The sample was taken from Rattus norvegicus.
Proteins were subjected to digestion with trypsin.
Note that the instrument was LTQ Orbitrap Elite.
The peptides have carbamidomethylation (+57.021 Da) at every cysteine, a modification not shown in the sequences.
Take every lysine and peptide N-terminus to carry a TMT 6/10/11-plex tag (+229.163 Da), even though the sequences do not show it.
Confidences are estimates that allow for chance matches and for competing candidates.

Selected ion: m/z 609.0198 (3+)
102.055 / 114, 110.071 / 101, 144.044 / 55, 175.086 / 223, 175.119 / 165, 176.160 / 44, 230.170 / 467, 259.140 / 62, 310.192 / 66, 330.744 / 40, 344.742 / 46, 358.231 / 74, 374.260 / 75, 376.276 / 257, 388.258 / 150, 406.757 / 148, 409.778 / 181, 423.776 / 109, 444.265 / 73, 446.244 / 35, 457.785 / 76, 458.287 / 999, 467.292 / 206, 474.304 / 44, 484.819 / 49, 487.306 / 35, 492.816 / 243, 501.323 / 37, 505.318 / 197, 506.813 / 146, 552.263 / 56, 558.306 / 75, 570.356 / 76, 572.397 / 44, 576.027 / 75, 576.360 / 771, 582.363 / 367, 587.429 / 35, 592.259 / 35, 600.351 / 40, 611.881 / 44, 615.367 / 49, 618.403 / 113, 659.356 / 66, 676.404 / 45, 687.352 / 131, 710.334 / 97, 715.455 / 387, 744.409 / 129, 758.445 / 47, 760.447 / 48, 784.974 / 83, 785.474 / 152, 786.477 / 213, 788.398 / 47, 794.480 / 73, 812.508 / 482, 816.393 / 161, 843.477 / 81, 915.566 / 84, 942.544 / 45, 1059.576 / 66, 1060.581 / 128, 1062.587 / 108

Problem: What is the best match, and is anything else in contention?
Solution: KTSAS(ph)PPLEK (prob. 0.99)

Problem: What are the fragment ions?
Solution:
mz,ion
102.06,immonium E
230.17,intact tag
344.74,b2^2
358.23,y4^2
376.28,y1
388.26,b3^2
406.76,y5^2
423.78,b4^2
458.29,b5-H3PO4^2
487.31,y2-H2O
505.32,y2
506.81,b6-H3PO4^2
576.36,precursor-H3PO4^3
587.43,b1
611.88,b8-H3PO4^2
618.40,y3
676.40,b9-H3PO4^2
715.46,y4
812.51,y5
915.57,b5-H3PO4

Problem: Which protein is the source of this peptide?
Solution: Nuclear ubiquitous casein and cyclin-dependent kinase substrate 1 (Nucks1, Q9EPJ0), residues 219 to 228 (other genes whose proteins hold it: 1).

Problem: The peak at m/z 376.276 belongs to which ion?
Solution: The annotation at m/z 376.276 is y1, which stands for the last residue (K), charge 1+.